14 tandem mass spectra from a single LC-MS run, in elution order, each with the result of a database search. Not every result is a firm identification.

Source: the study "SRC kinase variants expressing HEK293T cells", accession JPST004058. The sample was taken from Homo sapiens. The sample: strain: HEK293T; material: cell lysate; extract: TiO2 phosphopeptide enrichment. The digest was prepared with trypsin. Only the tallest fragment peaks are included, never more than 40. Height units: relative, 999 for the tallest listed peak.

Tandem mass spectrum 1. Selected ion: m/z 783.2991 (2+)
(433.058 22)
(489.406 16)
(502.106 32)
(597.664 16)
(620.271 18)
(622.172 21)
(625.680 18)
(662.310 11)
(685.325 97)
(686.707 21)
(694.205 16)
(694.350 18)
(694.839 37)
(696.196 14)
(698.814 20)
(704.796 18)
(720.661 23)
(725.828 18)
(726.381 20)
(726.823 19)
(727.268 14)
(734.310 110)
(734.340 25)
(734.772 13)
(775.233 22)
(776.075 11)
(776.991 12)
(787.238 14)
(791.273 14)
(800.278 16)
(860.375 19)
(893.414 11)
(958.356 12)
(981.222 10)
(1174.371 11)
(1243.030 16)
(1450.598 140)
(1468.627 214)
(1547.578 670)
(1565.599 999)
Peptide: unidentified

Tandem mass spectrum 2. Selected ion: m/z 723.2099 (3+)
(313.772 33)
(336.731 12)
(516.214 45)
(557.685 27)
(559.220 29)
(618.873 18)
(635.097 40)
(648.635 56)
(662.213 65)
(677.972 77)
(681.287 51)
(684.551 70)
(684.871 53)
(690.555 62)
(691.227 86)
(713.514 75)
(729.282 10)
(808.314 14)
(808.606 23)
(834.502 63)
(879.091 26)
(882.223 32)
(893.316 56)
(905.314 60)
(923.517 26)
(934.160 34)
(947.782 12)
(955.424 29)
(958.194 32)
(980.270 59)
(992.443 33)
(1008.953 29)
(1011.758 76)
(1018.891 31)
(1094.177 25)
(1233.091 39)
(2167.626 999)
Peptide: none found

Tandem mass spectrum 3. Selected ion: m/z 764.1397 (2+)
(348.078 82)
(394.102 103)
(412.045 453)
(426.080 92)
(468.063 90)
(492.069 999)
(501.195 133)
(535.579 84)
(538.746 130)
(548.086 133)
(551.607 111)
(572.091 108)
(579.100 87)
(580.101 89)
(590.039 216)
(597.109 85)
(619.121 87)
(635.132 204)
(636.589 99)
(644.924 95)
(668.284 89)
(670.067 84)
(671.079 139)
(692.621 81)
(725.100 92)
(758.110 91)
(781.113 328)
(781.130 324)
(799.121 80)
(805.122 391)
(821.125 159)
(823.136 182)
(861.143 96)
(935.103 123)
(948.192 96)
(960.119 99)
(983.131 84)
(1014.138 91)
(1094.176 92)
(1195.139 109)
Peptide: unknown

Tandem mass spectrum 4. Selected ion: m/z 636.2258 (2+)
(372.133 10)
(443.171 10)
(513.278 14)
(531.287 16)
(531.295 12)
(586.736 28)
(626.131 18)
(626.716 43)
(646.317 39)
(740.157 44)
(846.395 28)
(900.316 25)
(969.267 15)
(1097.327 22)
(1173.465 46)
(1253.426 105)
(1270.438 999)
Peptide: unassigned

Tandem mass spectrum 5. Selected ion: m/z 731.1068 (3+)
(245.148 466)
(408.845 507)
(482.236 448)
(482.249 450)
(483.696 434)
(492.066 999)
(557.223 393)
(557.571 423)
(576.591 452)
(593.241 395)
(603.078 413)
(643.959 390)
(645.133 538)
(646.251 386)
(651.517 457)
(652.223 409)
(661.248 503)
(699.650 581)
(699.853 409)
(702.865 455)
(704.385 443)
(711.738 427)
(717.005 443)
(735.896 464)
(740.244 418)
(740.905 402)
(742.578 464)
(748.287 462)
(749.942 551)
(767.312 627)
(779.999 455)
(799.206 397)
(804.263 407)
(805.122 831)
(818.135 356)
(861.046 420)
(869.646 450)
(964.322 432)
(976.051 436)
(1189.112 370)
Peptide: unassigned

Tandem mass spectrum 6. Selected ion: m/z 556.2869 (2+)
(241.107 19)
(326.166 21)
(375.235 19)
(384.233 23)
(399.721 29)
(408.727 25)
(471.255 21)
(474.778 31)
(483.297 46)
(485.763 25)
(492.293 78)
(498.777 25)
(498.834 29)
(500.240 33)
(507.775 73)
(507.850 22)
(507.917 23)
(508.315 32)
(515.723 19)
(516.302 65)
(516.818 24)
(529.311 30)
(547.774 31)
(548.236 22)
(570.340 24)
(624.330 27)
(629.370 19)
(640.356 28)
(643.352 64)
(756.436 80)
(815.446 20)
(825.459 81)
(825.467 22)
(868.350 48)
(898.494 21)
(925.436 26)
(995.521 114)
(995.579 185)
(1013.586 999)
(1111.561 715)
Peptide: VVQRSS[Phospho]LSR
Chance of being right: 70%
Alternatives: VVQRS[Phospho]SLSR - 5%
Ion assignments (first sequence):
(241.107 19) none
(326.166 21) none
(375.235 19) y3
(384.233 23) none
(399.721 29) none
(408.727 25) none
(471.255 21) none
(474.778 31) none
(483.297 46) b4
(485.763 25) none
(492.293 78) none
(498.777 25) none
(498.834 29) none
(500.240 33) none
(507.775 73) none
(507.850 22) none
(507.917 23) none
(508.315 32) none
(515.723 19) none
(516.302 65) none
(516.818 24) none
(529.311 30) none
(547.774 31) p-NH3^2
(548.236 22) none
(570.340 24) b5
(624.330 27) none
(629.370 19) none
(640.356 28) none
(643.352 64) none
(756.436 80) none
(815.446 20) y7-H3PO4
(825.459 81) none
(825.467 22) none
(868.350 48) none
(898.494 21) none
(925.436 26) none
(995.521 114) none
(995.579 185) none
(1013.586 999) none
(1111.561 715) p

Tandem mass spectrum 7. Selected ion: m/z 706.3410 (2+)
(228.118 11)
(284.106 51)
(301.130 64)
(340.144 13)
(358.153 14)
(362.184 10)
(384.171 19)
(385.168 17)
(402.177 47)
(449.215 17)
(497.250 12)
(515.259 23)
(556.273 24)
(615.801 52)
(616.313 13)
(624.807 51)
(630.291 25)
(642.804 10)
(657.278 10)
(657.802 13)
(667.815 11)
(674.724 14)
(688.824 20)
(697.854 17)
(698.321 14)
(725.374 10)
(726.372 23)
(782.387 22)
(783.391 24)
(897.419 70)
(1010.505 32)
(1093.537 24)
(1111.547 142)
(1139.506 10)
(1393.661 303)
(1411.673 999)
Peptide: unassigned

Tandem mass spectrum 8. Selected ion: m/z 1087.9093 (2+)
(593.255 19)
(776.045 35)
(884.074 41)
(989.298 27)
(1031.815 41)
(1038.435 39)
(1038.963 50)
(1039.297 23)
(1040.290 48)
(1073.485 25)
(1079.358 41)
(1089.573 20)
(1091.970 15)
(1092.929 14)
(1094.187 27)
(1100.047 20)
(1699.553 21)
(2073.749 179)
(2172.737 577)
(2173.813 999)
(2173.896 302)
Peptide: no peptide assigned

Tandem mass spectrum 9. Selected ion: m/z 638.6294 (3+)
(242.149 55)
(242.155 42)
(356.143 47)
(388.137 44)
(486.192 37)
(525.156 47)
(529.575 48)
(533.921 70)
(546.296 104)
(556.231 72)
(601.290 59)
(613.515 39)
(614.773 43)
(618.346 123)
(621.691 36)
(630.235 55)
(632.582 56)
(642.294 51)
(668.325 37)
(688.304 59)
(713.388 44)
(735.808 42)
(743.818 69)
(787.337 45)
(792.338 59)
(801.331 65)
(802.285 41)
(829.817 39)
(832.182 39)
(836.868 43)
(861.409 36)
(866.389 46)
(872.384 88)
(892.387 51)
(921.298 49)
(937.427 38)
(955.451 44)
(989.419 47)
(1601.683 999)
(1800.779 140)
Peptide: unidentified

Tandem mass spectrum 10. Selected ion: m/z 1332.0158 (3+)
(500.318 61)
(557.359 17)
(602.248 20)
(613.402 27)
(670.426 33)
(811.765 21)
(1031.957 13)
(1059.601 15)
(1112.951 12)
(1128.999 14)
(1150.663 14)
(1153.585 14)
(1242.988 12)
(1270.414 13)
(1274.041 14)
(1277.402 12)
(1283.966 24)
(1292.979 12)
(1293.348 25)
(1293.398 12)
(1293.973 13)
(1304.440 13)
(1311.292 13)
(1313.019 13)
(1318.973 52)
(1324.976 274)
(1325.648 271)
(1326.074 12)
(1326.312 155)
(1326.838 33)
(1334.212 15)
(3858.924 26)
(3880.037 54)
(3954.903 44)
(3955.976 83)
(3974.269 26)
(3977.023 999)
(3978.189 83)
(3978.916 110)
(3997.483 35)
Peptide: not identified

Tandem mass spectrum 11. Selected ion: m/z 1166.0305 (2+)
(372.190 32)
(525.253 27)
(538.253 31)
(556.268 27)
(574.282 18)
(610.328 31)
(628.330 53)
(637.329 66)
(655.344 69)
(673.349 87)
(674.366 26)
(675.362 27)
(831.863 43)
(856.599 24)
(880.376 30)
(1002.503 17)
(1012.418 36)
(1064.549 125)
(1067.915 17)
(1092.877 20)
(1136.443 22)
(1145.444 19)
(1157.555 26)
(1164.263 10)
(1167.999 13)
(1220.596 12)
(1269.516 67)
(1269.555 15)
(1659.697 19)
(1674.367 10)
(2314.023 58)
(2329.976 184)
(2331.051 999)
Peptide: unassigned

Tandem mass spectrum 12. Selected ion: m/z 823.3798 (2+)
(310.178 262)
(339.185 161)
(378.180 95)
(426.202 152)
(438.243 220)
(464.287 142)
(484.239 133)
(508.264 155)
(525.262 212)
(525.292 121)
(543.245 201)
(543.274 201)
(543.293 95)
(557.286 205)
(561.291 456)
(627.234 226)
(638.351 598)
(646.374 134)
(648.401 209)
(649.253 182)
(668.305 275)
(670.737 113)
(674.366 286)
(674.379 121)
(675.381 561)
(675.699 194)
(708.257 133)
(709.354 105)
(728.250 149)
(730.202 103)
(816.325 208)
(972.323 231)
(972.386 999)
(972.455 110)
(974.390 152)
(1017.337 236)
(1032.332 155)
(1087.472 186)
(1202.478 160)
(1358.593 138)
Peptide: SLSSSVLPPSY[Phospho]ASDR
Chance of being right: 35%
Ion assignments:
(310.178 262) none
(339.185 161) none
(378.180 95) none
(426.202 152) none
(438.243 220) none
(464.287 142) none
(484.239 133) none
(508.264 155) none
(525.262 212) none
(525.292 121) none
(543.245 201) y9^2
(543.274 201) b6-H2O
(543.293 95) none
(557.286 205) none
(561.291 456) b6
(627.234 226) none
(638.351 598) none
(646.374 134) none
(648.401 209) none
(649.253 182) none
(668.305 275) none
(670.737 113) none
(674.366 286) b7
(674.379 121) none
(675.381 561) none
(675.699 194) none
(708.257 133) none
(709.354 105) none
(728.250 149) none
(730.202 103) none
(816.325 208) none
(972.323 231) none
(972.386 999) y8
(972.455 110) none
(974.390 152) none
(1017.337 236) none
(1032.332 155) none
(1087.472 186) none
(1202.478 160) none
(1358.593 138) y12

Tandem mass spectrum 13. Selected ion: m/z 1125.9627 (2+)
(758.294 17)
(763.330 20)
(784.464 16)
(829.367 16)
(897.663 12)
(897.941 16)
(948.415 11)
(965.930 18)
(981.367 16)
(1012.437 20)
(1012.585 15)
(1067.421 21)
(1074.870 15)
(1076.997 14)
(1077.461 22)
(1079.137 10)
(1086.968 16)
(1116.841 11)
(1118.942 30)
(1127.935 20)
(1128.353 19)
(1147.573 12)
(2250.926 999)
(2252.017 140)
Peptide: not identified

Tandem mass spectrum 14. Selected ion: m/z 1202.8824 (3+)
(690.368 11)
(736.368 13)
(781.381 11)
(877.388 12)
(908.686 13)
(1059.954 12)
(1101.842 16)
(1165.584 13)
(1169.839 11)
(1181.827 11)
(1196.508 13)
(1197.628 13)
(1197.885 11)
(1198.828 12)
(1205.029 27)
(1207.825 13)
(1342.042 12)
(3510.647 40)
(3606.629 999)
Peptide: no confident match